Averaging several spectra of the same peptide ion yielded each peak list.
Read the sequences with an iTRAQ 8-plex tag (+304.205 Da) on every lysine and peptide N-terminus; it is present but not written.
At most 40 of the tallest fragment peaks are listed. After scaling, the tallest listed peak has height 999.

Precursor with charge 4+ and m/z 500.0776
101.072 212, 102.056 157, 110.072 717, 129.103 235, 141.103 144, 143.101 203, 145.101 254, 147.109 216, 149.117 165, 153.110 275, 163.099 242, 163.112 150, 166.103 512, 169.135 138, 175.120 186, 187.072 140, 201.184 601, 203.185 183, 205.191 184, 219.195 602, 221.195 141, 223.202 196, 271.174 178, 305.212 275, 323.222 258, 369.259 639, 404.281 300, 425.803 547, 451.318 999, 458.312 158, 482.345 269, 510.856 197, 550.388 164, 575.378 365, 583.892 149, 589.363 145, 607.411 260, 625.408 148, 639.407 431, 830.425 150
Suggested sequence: KIIGEQLGVK - 99%
Formula: C70[13C]21H161N22[15N]3O23
Monoisotopic mass: 1996.2813 Da
Explained intensity: 39%
Bond coverage: 9 of 9
Peak assignments:
- 451.318: y1+ +K
- 550.388: y2+ +V
- 607.411: y3+ +G
- 369.259: b1++ +K
- 425.803: b2++ +I
- 482.345: b3++ +I
- 510.856: b4++ +G
- 575.378: b5++ +E
- 639.407: b6++ +Q
- 101.072: immonium Q
- 102.056: immonium E
- 305.212: whole tag

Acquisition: In terms of species, the sample is from Escherichia coli. For these spectra the fragmentation method was HCD.